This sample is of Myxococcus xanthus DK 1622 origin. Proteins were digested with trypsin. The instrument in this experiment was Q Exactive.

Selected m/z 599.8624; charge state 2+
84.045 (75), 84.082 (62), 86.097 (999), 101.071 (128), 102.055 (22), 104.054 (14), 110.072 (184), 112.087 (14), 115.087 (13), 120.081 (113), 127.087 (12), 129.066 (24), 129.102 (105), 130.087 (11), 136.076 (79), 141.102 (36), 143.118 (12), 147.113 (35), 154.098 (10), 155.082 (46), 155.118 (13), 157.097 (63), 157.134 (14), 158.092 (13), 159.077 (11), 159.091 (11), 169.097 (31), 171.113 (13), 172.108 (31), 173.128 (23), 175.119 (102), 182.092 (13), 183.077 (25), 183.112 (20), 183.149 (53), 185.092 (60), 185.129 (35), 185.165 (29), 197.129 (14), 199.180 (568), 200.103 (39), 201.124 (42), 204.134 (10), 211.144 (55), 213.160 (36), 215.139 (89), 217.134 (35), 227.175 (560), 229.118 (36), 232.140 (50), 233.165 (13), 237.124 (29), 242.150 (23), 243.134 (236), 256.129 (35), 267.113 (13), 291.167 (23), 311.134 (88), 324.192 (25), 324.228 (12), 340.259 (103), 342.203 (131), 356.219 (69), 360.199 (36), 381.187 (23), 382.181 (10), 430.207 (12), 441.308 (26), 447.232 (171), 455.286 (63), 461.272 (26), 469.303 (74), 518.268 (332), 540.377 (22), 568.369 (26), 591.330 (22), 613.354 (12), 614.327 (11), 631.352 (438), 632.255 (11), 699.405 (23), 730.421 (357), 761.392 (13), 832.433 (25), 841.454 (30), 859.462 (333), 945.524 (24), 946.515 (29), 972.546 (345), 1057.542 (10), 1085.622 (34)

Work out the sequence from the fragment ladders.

The neutral mass of the precursor (m/z 599.8624, 2+) is 1197.710 Da.

y-ion series, C-terminus onward, starting at 19.018 (water plus a proton):
y1 175.119: +156.101 = R
y2 232.140: +57.021 = G
y3 360.199: +128.059 = Q
y4 447.232: +87.033 = S
y5 518.268: +71.036 = A
y6 631.352: +113.084 = L/I
y7 730.421: +99.069 = V
y8 859.462: +129.041 = E
y9 972.546: +113.084 = L/I
y10 1085.622: +113.076 = L/I
From the last y ion to the whole peptide (MH+): 113.10 = L/I

In the b series, reading runs from the N-terminus and begins at a proton (1.007):
b2 227.175: +226.168 = a mass that would fit L/I + L/I
b3 340.259: +113.084 = L/I
b4 469.303: +129.044 = E
b5 568.369: +99.066 = V

Answer: the peptide is LLLEVLASQGR, with calculated mass 1197.708 Da. These steps cannot tell L from I.

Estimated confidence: 0.99
Peak labels:
84.045 E-H2O immonium
86.097 L/I immonium
101.071 Q immonium
102.055 E immonium
112.087 R-NH3 immonium
157.134 int LA-CO
158.092 y1-NH3
159.077 int AS
175.119 y1
185.129 int LA
185.165 int VL-CO
199.180 a2
201.124 int EV-CO
213.160 int VL
215.139 int LE-CO
227.175 b2
229.118 int EV
232.140 y2
243.134 int LE
324.192 int LEV-H2O
340.259 b3
342.203 int LEV
356.219 int LLE
360.199 y3
430.207 y4-NH3
441.308 a4
447.232 y4
455.286 int LLEV
469.303 b4
518.268 y5
540.377 a5
568.369 b5
614.327 y6-NH3
631.352 y6
730.421 y7
841.454 y8-H2O
859.462 y8
972.546 y9
1085.622 y10
Likely interfering peptide: QAQAPLIQLAYHGISGK [z=3] - y1 147.113, b2 200.103, y2 204.134, y3 291.167, y5 461.272, y7 761.392, y8 832.433